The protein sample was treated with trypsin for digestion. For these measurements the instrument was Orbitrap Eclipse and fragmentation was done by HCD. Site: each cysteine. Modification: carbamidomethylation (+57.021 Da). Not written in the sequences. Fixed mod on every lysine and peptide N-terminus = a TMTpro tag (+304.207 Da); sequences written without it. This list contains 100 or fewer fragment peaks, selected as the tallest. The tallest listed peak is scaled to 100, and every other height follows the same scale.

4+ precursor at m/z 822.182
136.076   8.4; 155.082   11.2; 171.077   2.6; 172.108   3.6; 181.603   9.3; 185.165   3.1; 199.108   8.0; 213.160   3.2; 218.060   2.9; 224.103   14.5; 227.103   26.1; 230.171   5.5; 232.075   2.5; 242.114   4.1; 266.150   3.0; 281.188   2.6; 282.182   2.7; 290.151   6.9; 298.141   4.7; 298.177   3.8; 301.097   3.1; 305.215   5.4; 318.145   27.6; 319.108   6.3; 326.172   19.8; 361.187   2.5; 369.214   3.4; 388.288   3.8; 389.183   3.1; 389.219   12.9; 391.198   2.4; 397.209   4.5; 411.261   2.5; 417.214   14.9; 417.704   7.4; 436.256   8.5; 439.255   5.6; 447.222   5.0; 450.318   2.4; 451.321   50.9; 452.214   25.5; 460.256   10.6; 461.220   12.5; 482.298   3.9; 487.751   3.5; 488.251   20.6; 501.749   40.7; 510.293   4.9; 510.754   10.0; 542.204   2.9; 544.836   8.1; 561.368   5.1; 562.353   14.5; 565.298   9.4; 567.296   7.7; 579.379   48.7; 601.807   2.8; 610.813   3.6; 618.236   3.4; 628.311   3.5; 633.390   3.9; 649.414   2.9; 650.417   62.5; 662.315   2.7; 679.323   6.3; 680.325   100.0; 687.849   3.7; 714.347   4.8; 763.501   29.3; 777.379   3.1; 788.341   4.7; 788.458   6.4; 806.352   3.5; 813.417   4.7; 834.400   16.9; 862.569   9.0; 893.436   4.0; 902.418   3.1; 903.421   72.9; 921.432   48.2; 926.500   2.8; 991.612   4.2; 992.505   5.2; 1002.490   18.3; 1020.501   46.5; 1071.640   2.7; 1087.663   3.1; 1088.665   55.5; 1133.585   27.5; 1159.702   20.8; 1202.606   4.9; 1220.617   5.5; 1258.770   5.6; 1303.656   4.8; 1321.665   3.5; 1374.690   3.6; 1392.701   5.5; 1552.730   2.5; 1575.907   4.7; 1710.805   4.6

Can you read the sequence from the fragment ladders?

The neutral mass is 3284.699 Da for the 4+ precursor at m/z 822.182.

y ladder, read from the C-terminal end, beginning with water plus a proton (19.018):
y1 451.321: +432.303 = K(+304.21)
y2 579.379: +128.058 = Q
y3 650.417: +71.038 = A
y4 763.501: +113.084 = L/I
y5 862.569: +99.068 = V
y6 991.612: +129.043 = E
y7 1088.665: +97.053 = P
y8 1159.702: +71.037 = A
y9 1258.770: +99.068 = V
y 1575.907: +317.137 = possibly M + W
From the final y ion to the full peptide (MH+): 1709.80 = a gap (residues unknown)

Stepping through the b ions from the N-terminus, beginning from a proton (1.007):
b1 436.256: +435.249 = M with the terminal +304.21
b2 565.298: +129.042 = E
b3 680.325: +115.027 = D
b4 777.379: +97.054 = P
b5 834.400: +57.021 = G
b6 921.432: +87.032 = S
b7 1020.501: +99.069 = V
b8 1133.585: +113.084 = L/I
b9 1220.617: +87.032 = S
b10 1321.665: +101.048 = T
b11 1392.701: +71.036 = A
b12 1552.730: +160.029 = C(+57.02)
b14 1710.805: +158.075 = possibly A + S, or G + T

What the steps support is MEDPGSVLSTAC<158.075><317.137>VAPEVLAQK; they leave the rest open. L = Leu or Ile.

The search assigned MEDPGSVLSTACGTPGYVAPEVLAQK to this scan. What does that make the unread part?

158.075: GT, 158.069 by calculation
317.137: PGY, 317.138 by calculation
Its calculated mass is 3284.692 Da, and the precursor gives 3284.699.

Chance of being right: 99%
Assigned peaks: [(136.08, "imm Y"), (155.08, "int. PG"), (185.17, "int. VL-CO"), (199.11, "int. TP"), (213.16, "int. VL"), (218.06, "int. CG"), (224.10, "int. PGS-H2O"), (227.10, "int. PE"), (232.08, "int. AC"), (242.11, "int. PGS"), (298.14, "int. APE"), (301.10, "int. CGT-H2O"), (305.22, "intact tag"), (318.15, "int. PGY"), (319.11, "int. CGT"), (326.17, "int. PEV"), (391.20, "int. GYVA"), (397.21, "int. VAPE"), (417.21, "int. PGYV"), (436.26, "b1"), (439.26, "int. PEVL"), (451.32, "y1"), (488.25, "int. PGYVA"), (510.29, "int. PEVLA"), (544.84, "y7(2+)"), (561.37, "y2-H2O"), (562.35, "y2-NH3"), (565.30, "b2"), (579.38, "y2"), (633.39, "y3-NH3"), (650.42, "y3"), (662.32, "b3-H2O"), (680.33, "b3"), (763.50, "y4"), (777.38, "b4"), (788.46, "y12(2+)"), (834.40, "b5"), (862.57, "y5"), (893.44, "a6"), (903.42, "b6-H2O"), (921.43, "b6"), (991.61, "y6"), (992.51, "a7"), (1002.49, "b7-H2O"), (1020.50, "b7"), (1071.64, "y7-NH3"), (1088.67, "y7"), (1133.59, "b8"), (1159.70, "y8"), (1202.61, "b9-H2O"), (1220.62, "b9"), (1258.77, "y9"), (1303.66, "b10-H2O"), (1321.67, "b10"), (1374.69, "b11-H2O"), (1392.70, "b11"), (1552.73, "b12"), (1575.91, "y12"), (1710.81, "b14")]